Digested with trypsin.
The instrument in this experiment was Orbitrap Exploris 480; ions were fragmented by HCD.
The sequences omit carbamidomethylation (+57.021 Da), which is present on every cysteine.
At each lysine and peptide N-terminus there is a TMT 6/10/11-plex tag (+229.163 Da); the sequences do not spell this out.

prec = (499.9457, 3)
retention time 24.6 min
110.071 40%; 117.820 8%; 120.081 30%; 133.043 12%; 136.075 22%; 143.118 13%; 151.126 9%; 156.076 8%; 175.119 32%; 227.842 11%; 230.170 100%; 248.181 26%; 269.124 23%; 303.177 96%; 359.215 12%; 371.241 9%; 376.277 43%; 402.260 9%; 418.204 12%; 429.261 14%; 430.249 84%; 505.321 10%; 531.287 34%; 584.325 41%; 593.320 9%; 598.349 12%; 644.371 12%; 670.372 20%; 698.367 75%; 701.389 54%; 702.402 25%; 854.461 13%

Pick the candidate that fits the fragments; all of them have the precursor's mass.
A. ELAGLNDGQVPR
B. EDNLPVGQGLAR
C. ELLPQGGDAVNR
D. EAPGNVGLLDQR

D

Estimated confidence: 0.99
Peak labels: y1 (175.119) | tag ion (230.170) | int PGN (269.124) | y2 (303.177) | b1 (359.215) | a2 (402.260) | y3 (418.204) | b2 (430.249) | y4 (531.287) | b4 (584.325) | y5 (644.371) | a5 (670.372) | b5 (698.367) | y6 (701.389) | b7 (854.461)